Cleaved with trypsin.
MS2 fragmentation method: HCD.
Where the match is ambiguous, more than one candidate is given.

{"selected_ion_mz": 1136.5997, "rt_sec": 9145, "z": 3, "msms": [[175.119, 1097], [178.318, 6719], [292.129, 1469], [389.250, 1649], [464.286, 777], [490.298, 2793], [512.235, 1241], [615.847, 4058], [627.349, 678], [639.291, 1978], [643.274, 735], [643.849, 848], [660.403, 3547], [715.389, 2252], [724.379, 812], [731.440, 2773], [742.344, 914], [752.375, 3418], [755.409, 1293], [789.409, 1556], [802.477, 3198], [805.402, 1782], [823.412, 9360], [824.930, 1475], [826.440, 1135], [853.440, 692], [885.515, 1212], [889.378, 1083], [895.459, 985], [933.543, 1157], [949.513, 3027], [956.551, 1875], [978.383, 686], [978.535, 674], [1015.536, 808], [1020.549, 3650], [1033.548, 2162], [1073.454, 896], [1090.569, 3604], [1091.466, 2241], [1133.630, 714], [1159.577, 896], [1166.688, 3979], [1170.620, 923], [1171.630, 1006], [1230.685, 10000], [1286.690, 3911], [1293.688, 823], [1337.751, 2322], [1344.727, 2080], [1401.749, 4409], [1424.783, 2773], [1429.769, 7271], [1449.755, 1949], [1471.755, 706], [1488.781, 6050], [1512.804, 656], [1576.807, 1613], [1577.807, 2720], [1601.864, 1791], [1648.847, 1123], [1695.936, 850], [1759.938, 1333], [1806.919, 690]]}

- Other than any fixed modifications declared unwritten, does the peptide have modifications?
  Yep: oxidation on M25.

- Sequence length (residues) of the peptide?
  The peptide is 33 residues long.

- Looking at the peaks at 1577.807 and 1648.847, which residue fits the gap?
  Measured gap 71.040 versus residue mass 71.037: a match to alanine (A).

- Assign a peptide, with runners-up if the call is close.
  EIMQHIAPLGPVYQAGTLSGNPLAM(+15.99)AAGLTTLR (near certain, 99%)

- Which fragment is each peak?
  y1+ 175.119
internal-YQ 292.129
y3+ 389.250
internal-PLGPV 464.286
y4+ 490.298
y12++ 615.847
internal-PLGPVY 627.349
b5+ 639.291
b12++ 643.849
y6+ 660.403
a6+ 724.379
y7+ 731.440
b6+ 752.375
b14++ 789.409
y8+ 802.477
b7-H2O+ 805.402
b7+ 823.412
b15++ 824.930
b16++ 853.440
y9-CH4SO+ 885.515
y9+ 949.513
y10-CH4SO+ 956.551
b9-H2O+ 1015.536
y10+ 1020.549
b9+ 1033.548
b10+ 1090.569
y11+ 1133.630
y12-CH4SO+ 1166.688
y12+ 1230.685
b12+ 1286.690
y14-CH4SO+ 1337.751
y13+ 1344.727
y14+ 1401.749
y15-CH4SO+ 1424.783
b13+ 1449.755
y15-NH3+ 1471.755
y15+ 1488.781
b14+ 1577.807
y16+ 1601.864
b15+ 1648.847
y18-CH4SO+ 1695.936
y18+ 1759.938
b17+ 1806.919
Probable co-eluting peptide: TTDVTGNC(+57.02)ELPEGVEMVM(+15.99)PGDNIQMTVTLIK [z=3] - y8+ 933.543, b9+ 978.383, b10+ 1091.466, y13+ 1429.769, y14+ 1576.807